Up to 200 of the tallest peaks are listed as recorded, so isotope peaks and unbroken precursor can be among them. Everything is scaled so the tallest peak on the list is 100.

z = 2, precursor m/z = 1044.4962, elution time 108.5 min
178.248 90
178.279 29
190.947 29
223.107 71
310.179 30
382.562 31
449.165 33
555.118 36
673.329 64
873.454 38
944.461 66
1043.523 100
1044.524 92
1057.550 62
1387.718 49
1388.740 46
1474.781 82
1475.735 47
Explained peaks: 310.18: y2; 673.33: y5; 873.45: y7; 944.46: y8; 1057.55: y9; 1387.72: y13; 449.17: b4-H2O; 223.11: a2
Sequences that fit:
1) SYDTFSGSSVIASIFSEYK [0.90]
PTMs: none; Explained intensity: 42%; Bonds covered: 6 of 18; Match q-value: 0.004; Measured neutral mass: 2086.978 Da

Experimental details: Yeast (Saccharomyces cerevisiae) strains expressing HA-tagged Tom40 or a Tom40-18 variant were compared with a pdr5-deletion strain carrying the empty p426-ADH vector, four replicates each. The design likely probes proteins associated with the mitochondrial outer membrane translocase Tom40. Conditions of this sample: organism: Saccharomyces cerevisiae. Digest: trypsin. Fragmentation: HCD.